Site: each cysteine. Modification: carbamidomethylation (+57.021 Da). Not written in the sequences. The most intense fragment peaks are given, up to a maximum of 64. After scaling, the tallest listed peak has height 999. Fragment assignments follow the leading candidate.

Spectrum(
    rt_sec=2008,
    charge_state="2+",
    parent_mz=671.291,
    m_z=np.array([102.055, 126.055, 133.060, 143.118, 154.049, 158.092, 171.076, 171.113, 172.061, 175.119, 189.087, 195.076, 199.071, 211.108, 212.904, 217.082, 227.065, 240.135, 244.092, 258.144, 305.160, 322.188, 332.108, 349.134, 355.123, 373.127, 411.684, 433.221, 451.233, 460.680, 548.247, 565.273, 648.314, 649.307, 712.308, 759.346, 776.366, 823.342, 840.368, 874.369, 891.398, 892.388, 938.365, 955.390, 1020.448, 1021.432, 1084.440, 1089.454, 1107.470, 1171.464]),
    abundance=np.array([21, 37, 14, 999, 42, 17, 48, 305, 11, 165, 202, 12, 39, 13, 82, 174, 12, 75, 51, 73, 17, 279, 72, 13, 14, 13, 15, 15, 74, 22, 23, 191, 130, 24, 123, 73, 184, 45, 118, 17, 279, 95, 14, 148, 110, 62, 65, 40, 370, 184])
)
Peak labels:
* 175.119 = y1
* 322.188 = y2
* 451.233 = y3
* 565.273 = y4
* 712.308 = y5
* 840.368 = y6
* 955.390 = y7
* 1084.440 = y8
* 1171.464 = y9
* 171.113 = b2
* 258.144 = b3
* 158.092 = y1-NH3
* 305.160 = y2-NH3
* 433.221 = y3-H2O
* 548.247 = y4-NH3
* 648.314 = y5-CH4SO
* 776.366 = y6-CH4SO
* 823.342 = y6-NH3
* 411.684 = y6-H2O++
* 891.398 = y7-CH4SO
* 938.365 = y7-NH3
* 1107.470 = y9-CH4SO
* 240.135 = b3-H2O
* 143.118 = a2
* 189.087 = int(SE-CO)
* 199.071 = int(SE-H2O)
* 217.082 = int(SE)
* 244.092 = int(DQ)
* 332.108 = int(SED)
* 102.055 = immonium E
Leading candidate: GISEDQM[Oxidation]NEFR
Chance of being right: 99%
Close rivals: nothing close
Mods: oxidation on M7 | Molecular formula: C54H84N16O22S | Share of listed intensity explained: 86% | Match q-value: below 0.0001 | Source protein: F-actin cross-linking protein (DPMN_090261, A0A9D4KXE1) | Precursor neutral mass: 1340.567 Da

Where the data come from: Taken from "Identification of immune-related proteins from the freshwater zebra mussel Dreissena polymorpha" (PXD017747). Biological source: Dreissena polymorpha. Proteins were proteolysed with trypsin. MS/MS acquired on Q Exactive HF.